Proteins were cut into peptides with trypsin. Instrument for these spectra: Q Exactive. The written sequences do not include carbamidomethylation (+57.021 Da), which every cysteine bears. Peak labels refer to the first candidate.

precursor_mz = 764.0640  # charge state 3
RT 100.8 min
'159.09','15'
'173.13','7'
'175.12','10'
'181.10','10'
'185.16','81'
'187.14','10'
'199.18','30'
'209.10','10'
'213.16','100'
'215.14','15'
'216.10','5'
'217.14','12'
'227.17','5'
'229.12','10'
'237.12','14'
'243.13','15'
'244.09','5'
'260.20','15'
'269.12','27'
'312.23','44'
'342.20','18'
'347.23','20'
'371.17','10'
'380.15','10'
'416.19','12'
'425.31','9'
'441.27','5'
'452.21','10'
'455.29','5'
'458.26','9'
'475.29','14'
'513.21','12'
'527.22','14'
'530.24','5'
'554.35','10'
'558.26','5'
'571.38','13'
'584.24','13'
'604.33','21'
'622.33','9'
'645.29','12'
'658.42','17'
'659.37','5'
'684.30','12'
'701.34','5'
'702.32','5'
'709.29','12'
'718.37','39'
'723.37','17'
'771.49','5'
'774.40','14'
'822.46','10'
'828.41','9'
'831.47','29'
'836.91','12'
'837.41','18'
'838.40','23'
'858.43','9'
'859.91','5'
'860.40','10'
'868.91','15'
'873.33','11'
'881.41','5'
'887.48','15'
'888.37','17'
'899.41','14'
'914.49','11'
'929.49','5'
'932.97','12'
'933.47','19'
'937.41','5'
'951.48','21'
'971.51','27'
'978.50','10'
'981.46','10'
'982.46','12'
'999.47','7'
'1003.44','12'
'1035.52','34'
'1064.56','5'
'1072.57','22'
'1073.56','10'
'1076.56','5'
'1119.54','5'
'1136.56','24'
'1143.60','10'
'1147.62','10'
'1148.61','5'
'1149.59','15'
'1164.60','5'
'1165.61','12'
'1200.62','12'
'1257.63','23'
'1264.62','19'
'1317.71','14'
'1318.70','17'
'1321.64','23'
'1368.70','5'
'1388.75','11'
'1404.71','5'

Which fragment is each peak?
y2: 260.20
y3: 347.23
y4: 475.29
y5: 604.33
y6: 718.37
y7: 831.47
y8: 978.50
y9: 1035.52
y10: 1136.56
y12: 1264.62
y13: 1321.64
y17^2+: 868.91
b2: 213.16
b3: 312.23
b4: 425.31
b5: 554.35
b8: 822.46
y4-17: 458.26
y6-17: 701.34
y8-64: 914.49
y9-64: 971.51
y10-17: 1119.54
y11-64: 1143.60
y12-64: 1200.62
y14-64: 1404.71
y17-64^2+: 836.91
y17-18^2+: 859.91
y17-17^2+: 860.40
y19-17^2+: 981.46
a2: 185.16
PGN internal: 269.12
VIE internal: 342.20
PGNF internal: 416.19
IVIE internal: 455.29
y17-64^2+ isotope: 837.41

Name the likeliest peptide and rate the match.
VIVIEPGNFGGATGM[+15.9949]LNEQSLK
Confidence in the match: confident

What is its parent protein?
E1.1.1.30 (MEDL_7977, A0A8S3QE46), residues 191 to 212.

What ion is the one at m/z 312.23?
The signal at m/z 312.23 corresponds to b3, namely the first 3 residues (VIV), charge 1+.